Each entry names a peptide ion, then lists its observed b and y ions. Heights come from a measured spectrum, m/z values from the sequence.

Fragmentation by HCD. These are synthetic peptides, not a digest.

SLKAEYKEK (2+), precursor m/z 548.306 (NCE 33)
147.113 → 0.210 "y1+"
201.123 → 0.130 "b2+"
276.155 → 0.140 "y2+"
329.218 → 0.030 "b3+"
384.200 → 0.010 "y6++"
400.255 → 0.150 "b4+"
404.250 → 0.120 "y3+"
448.248 → 0.660 "y7++"
475.253 → 0.020 "b8++"
504.790 → 0.100 "y8++"
529.298 → 0.100 "b5+"
567.314 → 0.240 "y4+"
692.361 → 0.070 "b6+"
696.356 → 0.260 "y5+"
767.393 → 1.000 "y6+"
820.456 → 0.030 "b7+"
895.488 → 0.560 "y7+"
949.499 → 0.050 "b8+"

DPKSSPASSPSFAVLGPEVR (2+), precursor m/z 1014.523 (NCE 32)
175.119 → 0.037 "y1+"
213.087 → 0.061 "b2+"
274.187 → 0.061 "y2+"
341.182 → 0.085 "b3+"
428.214 → 0.085 "b4+"
500.283 → 0.037 "y4+"
515.246 → 0.110 "b5+"
557.304 → 0.134 "y5+"
670.388 → 0.098 "y6+"
683.336 → 0.024 "b7+"
757.404 → 0.049 "y15++"
769.457 → 0.049 "y7+"
770.368 → 0.012 "b8+"
800.920 → 0.012 "y16++"
840.494 → 0.049 "y8+"
857.400 → 0.037 "b9+"
908.484 → 0.134 "y18++"
957.010 → 1.000 "y19++"
987.562 → 0.024 "y9+"
1074.594 → 0.024 "y10+"
1171.647 → 0.329 "y11+"
1258.679 → 0.122 "y12+"
1345.711 → 0.098 "y13+"
1416.748 → 0.061 "y14+"
1513.801 → 0.439 "y15+"
1600.833 → 0.134 "y16+"
1687.865 → 0.183 "y17+"

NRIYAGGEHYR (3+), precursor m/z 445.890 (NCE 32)
175.119 → 0.310 "y1+"
192.621 → 0.020 "b3++"
238.124 → 0.870 "y3++"
271.151 → 0.400 "b2+"
274.153 → 0.060 "b4++"
302.646 → 0.060 "y4++"
309.672 → 0.070 "b5++"
331.156 → 0.320 "y5++"
338.182 → 0.870 "y2+"
359.667 → 0.480 "y6++"
384.235 → 1.000 "b3+"
395.186 → 0.170 "y7++"
475.241 → 0.880 "y3+"
476.717 → 0.070 "y8++"
499.744 → 0.080 "b9++"
533.259 → 0.020 "y9++"
547.299 → 0.940 "b4+"
581.275 → 0.030 "b10++"
604.284 → 0.230 "y4+"
611.310 → 0.030 "y10++"
618.336 → 0.300 "b5+"
661.305 → 0.380 "y5+"
675.357 → 0.250 "b6+"
718.327 → 0.980 "y6+"
732.379 → 0.470 "b7+"
789.364 → 0.430 "y7+"
861.421 → 0.400 "b8+"
952.427 → 0.050 "y8+"

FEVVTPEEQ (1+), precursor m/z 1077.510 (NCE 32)
147.076 → 0.110 "y1+"
276.119 → 0.190 "y2+"
277.118 → 0.510 "b2+"
376.187 → 0.320 "b3+"
405.162 → 0.050 "y3+"
475.255 → 0.050 "b4+"
502.214 → 1.000 "y4+"
576.303 → 0.040 "b5+"
603.262 → 0.210 "y5+"

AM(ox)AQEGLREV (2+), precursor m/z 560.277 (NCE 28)
219.080 → 0.330 "b2+"
290.117 → 0.120 "b3+"
403.230 → 0.100 "y3+"
415.722 → 0.010 "y7++"
418.175 → 0.040 "b4+"
437.216 → 0.020 "b8++"
451.241 → 0.010 "y8++"
501.737 → 0.060 "b9++"
516.314 → 0.030 "y4+"
524.758 → 0.060 "y9++"
547.218 → 0.040 "b5+"
573.336 → 0.280 "y5+"
702.378 → 0.320 "y6+"
830.437 → 0.270 "y7+"
873.425 → 0.030 "b8+"
901.474 → 1.000 "y8+"

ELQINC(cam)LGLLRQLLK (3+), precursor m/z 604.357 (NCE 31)
147.113 → 0.080 "y1+"
243.134 → 0.050 "b2+"
260.197 → 0.050 "y2+"
371.193 → 0.050 "b3+"
385.766 → 0.010 "y6++"
442.308 → 0.020 "y7++"
470.819 → 0.120 "y8++"
527.361 → 0.060 "y9++"
607.376 → 0.230 "y10++"
657.441 → 0.030 "y5+"
664.398 → 1.000 "y11++"
720.940 → 0.760 "y12++"
770.525 → 0.030 "y6+"
784.969 → 0.410 "y13++"
841.511 → 0.020 "y14++"
940.630 → 0.080 "y8+"
1053.714 → 0.030 "y9+"
1213.745 → 0.010 "y10+"
1310.725 → 0.010 "b11+"
1327.788 → 0.020 "y11+"

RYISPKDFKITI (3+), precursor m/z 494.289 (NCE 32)
132.102 → 0.400 "y1+"
233.150 → 0.560 "y2+"
260.648 → 0.040 "b4++"
320.172 → 0.070 "b2+"
373.221 → 0.020 "b6++"
430.735 → 0.260 "b7++"
433.256 → 0.370 "b3+"
474.329 → 0.030 "y4+"
481.289 → 0.070 "y8++"
504.269 → 0.330 "b8++"
520.288 → 1.000 "b4+"
568.317 → 0.660 "b9++"
617.341 → 0.030 "b5+"
621.397 → 0.060 "y5+"
624.859 → 0.480 "b10++"
675.382 → 0.140 "b11++"
736.424 → 0.120 "y6+"
860.462 → 0.290 "b7+"
864.519 → 0.070 "y7+"
1007.531 → 0.120 "b8+"

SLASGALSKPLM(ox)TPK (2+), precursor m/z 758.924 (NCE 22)
201.123 → 0.200 "b2+"
244.166 → 0.590 "y2+"
272.160 → 0.160 "b3+"
345.213 → 0.200 "y3+"
359.193 → 0.100 "b4+"
416.214 → 0.110 "b5+"
459.260 → 0.070 "y8++"
487.251 → 0.310 "b6+"
492.249 → 0.060 "y4+"
515.802 → 0.050 "y9++"
551.320 → 0.100 "y10++"
579.831 → 0.230 "y11++"
600.335 → 0.310 "b7+"
605.333 → 0.040 "y5+"
623.347 → 0.700 "y12++"
637.345 → 0.030 "b13++"
658.866 → 0.990 "y13++"
685.871 → 0.050 "b14++"
687.367 → 0.250 "b8+"
702.385 → 1.000 "y6+"
715.408 → 0.030 "y14++"
815.462 → 0.300 "b9+"
830.480 → 0.400 "y7+"
917.512 → 0.810 "y8+"
1030.597 → 0.370 "y9+"
1101.634 → 0.120 "y10+"
1158.655 → 0.160 "y11+"
1172.634 → 0.060 "b12+"
1245.687 → 0.140 "y12+"
1273.682 → 0.250 "b13+"
1316.724 → 0.080 "y13+"

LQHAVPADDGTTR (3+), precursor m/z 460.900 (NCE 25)
175.119 → 0.030 "y1+"
242.150 → 0.010 "b2+"
275.135 → 0.030 "y5++"
275.161 → 0.050 "b5++"
276.167 → 0.090 "y2+"
323.687 → 0.280 "b6++"
332.648 → 0.030 "y6++"
359.206 → 0.140 "b7++"
377.214 → 0.110 "y3+"
379.209 → 0.060 "b3+"
416.693 → 1.000 "y8++"
416.719 → 0.080 "b8++"
434.236 → 0.530 "y4+"
450.246 → 0.310 "b4+"
466.228 → 0.010 "y9++"
474.233 → 0.040 "b9++"
502.743 → 0.020 "b10++"
549.263 → 0.430 "y5+"
549.314 → 0.920 "b5+"
570.276 → 0.020 "y11++"
634.305 → 0.010 "y12++"
664.290 → 0.620 "y6+"
717.404 → 0.080 "b7+"
735.327 → 0.220 "y7+"
832.380 → 0.120 "y8+"

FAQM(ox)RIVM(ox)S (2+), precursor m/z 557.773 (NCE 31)
219.113 → 0.530 "b2+"
253.085 → 1.000 "y2+"
347.171 → 0.190 "b3+"
352.154 → 0.250 "y3+"
382.200 → 0.210 "b6++"
431.734 → 0.230 "b7++"
448.720 → 0.180 "y7++"
505.252 → 0.210 "b8++"
621.339 → 0.250 "y5+"
650.308 → 0.210 "b5+"
763.392 → 0.370 "b6+"
768.374 → 0.350 "y6+"
862.460 → 0.720 "b7+"
896.433 → 0.570 "y7+"
967.470 → 0.180 "y8+"

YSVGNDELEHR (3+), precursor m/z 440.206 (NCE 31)
156.593 → 0.050 "y2++"
175.119 → 0.510 "y1+"
251.103 → 0.320 "b2+"
277.656 → 0.060 "y4++"
312.178 → 0.960 "y2+"
342.177 → 0.030 "y5++"
399.691 → 0.140 "y6++"
407.193 → 0.020 "b4+"
441.220 → 0.740 "y3+"
456.712 → 0.190 "y7++"
485.223 → 0.750 "y8++"
534.757 → 0.200 "y9++"
554.305 → 0.790 "y4+"
578.273 → 0.110 "y10++"
636.262 → 0.030 "b6+"
683.347 → 0.450 "y5+"
798.374 → 0.410 "y6+"
912.417 → 0.180 "y7+"
969.438 → 1.000 "y8+"

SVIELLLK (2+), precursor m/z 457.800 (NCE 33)
147.113 → 0.135 "y1+"
187.108 → 0.346 "b2+"
260.197 → 0.250 "y2+"
300.192 → 0.019 "b3+"
364.749 → 0.019 "y6++"
373.281 → 0.173 "y3+"
486.365 → 0.269 "y4+"
615.408 → 0.365 "y5+"
728.492 → 1.000 "y6+"

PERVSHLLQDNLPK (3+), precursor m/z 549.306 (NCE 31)
147.113 → 0.140 "y1+"
227.103 → 0.010 "b2+"
244.166 → 0.940 "y2+"
353.685 → 0.860 "b6++"
357.250 → 0.050 "y3+"
383.204 → 0.020 "b3+"
410.227 → 0.830 "b7++"
414.235 → 0.040 "y7++"
466.769 → 0.300 "b8++"
470.777 → 0.030 "y8++"
471.293 → 0.180 "y4+"
482.272 → 0.030 "b4+"
530.799 → 0.170 "b9++"
539.306 → 0.040 "y9++"
569.304 → 0.130 "b5+"
586.320 → 0.170 "y5+"
588.312 → 0.490 "b10++"
632.356 → 0.030 "y11++"
645.333 → 1.000 "b11++"
701.875 → 0.500 "b12++"
706.363 → 0.930 "b6+"
710.407 → 0.010 "y12++"
714.378 → 0.490 "y6+"
774.928 → 0.020 "y13++"
819.447 → 0.220 "b7+"
827.462 → 0.590 "y7+"
932.531 → 0.130 "b8+"
940.546 → 0.130 "y8+"
1289.660 → 0.020 "b11+"